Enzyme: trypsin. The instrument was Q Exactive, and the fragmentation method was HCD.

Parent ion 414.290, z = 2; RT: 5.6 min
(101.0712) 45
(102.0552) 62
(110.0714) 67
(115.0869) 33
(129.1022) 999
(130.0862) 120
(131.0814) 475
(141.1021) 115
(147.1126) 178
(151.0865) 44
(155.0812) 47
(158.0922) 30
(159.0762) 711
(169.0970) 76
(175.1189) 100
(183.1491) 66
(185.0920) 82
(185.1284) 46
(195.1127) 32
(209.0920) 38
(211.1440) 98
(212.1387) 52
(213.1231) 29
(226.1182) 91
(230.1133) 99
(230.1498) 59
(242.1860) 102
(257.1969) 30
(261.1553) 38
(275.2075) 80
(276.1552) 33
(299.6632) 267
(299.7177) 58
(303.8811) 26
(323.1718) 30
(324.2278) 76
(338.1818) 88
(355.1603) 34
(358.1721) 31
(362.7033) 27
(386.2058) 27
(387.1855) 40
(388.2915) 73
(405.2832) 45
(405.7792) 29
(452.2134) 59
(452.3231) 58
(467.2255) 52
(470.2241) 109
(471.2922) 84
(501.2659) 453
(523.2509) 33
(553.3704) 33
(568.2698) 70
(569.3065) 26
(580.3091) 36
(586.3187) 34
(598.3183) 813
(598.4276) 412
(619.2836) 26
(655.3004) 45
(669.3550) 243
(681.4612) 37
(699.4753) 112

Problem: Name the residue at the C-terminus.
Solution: That is lysine (K).

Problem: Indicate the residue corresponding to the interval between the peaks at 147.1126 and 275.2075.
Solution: Taking the difference yields 128.0949, in agreement with lysine (K), residue mass 128.0950.

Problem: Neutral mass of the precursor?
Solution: Mass (neutral) 826.565 Da, computed as (m/z − 1.00728) × 2.

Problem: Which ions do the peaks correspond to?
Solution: 147.1126: y1 +K, 275.2075: y2 +K, 388.2915: y3 +L, 598.4276: y5 +PI, 299.7177: y5^2+, 699.4753: y6 +T, 230.1498: b2 +KT, 553.3704: b5 +PIL, 681.4612: b6 +K, 129.1022: y1-18, 130.0862: y1-17, 257.1969: y2-18, 212.1387: b2-18, 213.1231: b2-17, 405.2832: parent-18^2+, 405.7792: parent-17^2+

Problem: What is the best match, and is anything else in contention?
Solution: {"KTPILKK": "98%"}

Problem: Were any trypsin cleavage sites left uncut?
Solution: Number missed: 2, directly after K1 and K6.